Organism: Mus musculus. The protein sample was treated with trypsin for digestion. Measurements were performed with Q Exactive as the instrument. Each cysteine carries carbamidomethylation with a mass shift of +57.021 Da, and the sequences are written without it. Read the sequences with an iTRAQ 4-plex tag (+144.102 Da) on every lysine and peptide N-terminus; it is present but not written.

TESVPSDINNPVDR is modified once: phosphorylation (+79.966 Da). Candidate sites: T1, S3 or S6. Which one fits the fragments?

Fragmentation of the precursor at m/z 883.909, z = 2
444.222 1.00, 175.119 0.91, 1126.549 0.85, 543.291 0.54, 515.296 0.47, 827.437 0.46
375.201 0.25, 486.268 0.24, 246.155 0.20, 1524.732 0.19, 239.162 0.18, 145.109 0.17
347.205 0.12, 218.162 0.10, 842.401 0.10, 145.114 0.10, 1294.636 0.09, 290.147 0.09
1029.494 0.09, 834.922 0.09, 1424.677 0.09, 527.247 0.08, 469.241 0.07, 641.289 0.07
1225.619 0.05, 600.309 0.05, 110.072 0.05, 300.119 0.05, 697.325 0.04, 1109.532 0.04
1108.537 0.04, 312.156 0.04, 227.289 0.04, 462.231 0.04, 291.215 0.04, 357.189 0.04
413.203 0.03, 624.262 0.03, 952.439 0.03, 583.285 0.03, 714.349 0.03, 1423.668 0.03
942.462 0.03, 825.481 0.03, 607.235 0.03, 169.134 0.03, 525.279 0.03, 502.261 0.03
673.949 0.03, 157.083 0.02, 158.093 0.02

The modification lies on S3, hence TES(ph)VPSDINNPVDR. ion(s): b1+ at 246.155 and b2+ at 375.201 | fits: S3 | does not fit: T1. The modification must be on S3, not on S6, to fit y9+ at 1029.494, y10+ at 1126.549 and y11+ at 1225.619.

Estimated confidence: 0.99
Peak assignments: 145.11 (tag ion), 158.09 (y1-NH3+), 175.12 (y1+), 218.16 (a1+), 246.16 (b1+), 290.15 (y2+), 300.12 (internal-PSD), 312.16 (internal-PVD), 347.21 (a2+), 357.19 (b2-H2O+), 375.20 (b2+), 413.20 (internal-PSDI), 444.22 (b3-H3PO4+), 469.24 (y4-NH3+), 486.27 (y4+), 527.25 (internal-PSDIN), 543.29 (b4-H3PO4+), 583.29 (y5-NH3+), 600.31 (y5+), 641.29 (internal-PSDINN), 697.33 (y6-NH3+), 714.35 (y6+), 827.44 (y7+), 834.92 (prec-H3PO4++), 842.40 (b7-H3PO4+), 942.46 (y8+), 1029.49 (y9+), 1108.54 (y10-H2O+), 1109.53 (y10-NH3+), 1126.55 (y10+), 1225.62 (y11+), 1294.64 (y12-H3PO4+), 1423.67 (y13-H3PO4+)